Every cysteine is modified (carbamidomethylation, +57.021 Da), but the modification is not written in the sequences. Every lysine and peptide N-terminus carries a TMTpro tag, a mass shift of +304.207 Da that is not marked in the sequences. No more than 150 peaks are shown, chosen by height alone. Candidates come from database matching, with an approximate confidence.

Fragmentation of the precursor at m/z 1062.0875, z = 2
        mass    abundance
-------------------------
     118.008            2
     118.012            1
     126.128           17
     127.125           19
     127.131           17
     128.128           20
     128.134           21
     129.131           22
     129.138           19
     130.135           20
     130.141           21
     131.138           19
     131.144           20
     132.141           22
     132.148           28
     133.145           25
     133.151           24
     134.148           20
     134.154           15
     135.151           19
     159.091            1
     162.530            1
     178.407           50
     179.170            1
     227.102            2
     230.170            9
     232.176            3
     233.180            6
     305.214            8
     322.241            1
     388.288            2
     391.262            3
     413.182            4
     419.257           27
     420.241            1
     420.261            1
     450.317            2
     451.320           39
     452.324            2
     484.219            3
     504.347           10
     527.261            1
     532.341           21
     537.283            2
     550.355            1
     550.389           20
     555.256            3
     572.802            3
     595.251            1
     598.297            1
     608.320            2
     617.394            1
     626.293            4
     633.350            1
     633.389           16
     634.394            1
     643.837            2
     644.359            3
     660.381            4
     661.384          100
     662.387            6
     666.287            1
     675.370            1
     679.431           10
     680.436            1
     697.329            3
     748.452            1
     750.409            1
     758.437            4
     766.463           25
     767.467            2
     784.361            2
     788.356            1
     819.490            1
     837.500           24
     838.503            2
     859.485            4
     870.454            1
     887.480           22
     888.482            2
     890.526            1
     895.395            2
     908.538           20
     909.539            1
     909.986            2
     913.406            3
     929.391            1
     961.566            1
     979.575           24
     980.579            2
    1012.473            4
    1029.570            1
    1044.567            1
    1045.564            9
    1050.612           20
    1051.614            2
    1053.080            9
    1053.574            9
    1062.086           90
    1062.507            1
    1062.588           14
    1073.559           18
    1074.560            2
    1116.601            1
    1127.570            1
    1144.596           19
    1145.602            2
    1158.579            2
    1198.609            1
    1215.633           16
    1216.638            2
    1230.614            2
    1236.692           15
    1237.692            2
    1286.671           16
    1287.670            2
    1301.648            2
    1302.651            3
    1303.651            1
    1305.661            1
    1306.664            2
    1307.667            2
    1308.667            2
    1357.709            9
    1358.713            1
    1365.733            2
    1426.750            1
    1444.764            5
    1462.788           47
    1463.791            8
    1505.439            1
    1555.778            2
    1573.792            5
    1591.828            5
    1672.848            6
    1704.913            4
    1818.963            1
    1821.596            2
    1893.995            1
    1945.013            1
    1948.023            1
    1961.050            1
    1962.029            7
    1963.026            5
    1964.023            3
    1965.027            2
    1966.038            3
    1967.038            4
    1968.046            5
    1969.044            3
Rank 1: NLEPEWAAAASEVK 0.99
Modified residues: only the fixed ones
Chemical formula: C83[13C]14H153N19[15N]4O29
Cleavages seen: 13 of 13
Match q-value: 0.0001
Neutral mass: 2122.160 Da
Residues whose order the peaks leave open: none
Annotation: b3 661.384; prec^2 1062.086; y11 1462.788; y1 451.320; reporter ion 132.148; b1 419.257; reporter ion 133.145; y4 766.463; y5 837.500; reporter ion 133.151; y7 979.575; reporter ion 129.131; b5 887.480; reporter ion 132.141; reporter ion 130.141; reporter ion 128.134; b2 532.341; reporter ion 131.144; y6 908.538; y2 550.389; reporter ion 130.135; y8 1050.612; reporter ion 134.148; reporter ion 128.128; b7 1144.596; reporter ion 135.151; reporter ion 129.138; reporter ion 127.125; reporter ion 131.138; b6 1073.559; reporter ion 127.131; reporter ion 126.128; b8 1215.633; b9 1286.671; a3 633.389; y9 1236.692; reporter ion 134.154; prec^2 isotope 1062.588; y3 679.431; a2 504.347; b10 1357.709; prec-H2O^2 isotope 1053.574; prec-H2O^2 1053.080; a6 1045.564; cleaved tag 305.214; y11 isotope 1463.791; b3 isotope 662.387; b13 1672.848; y12 1591.828; b12 1573.792; a5 859.485; b4 758.437; internal PEWAAA 626.293; internal PEW 413.182; y13 1704.913; internal PEWAA 555.256; internal PEWA 484.219; b3-NH3 644.359; a1 391.262; b12-H2O 1555.778; y8 isotope 1051.614; b9 isotope 1287.670; b7 isotope 1145.602; y7 isotope 980.579; internal EP 227.102; y4 isotope 767.467; y10 1365.733; b8 isotope 1216.638; y9 isotope 1237.692; b6 isotope 1074.560; b5 isotope 888.482; y5 isotope 838.503; y1 isotope 452.324; y6 isotope 909.539; y5-H2O 819.490; a7 1116.601; y4-H2O 748.452; b10 isotope 1358.713; y6-H2O 890.526; b7-NH3 1127.570; y3 isotope 680.436; imm. W 159.091; y7-H2O 961.566; a3 isotope 634.394; b5-NH3 870.454; b1 isotope 420.261; b8-NH3 1198.609

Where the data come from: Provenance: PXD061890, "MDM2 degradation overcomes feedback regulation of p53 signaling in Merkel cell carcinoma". The sample under study is from Homo sapiens. Digestion was done with trypsin. Mass spectrometer Orbitrap Fusion Lumos, fragmentation HCD.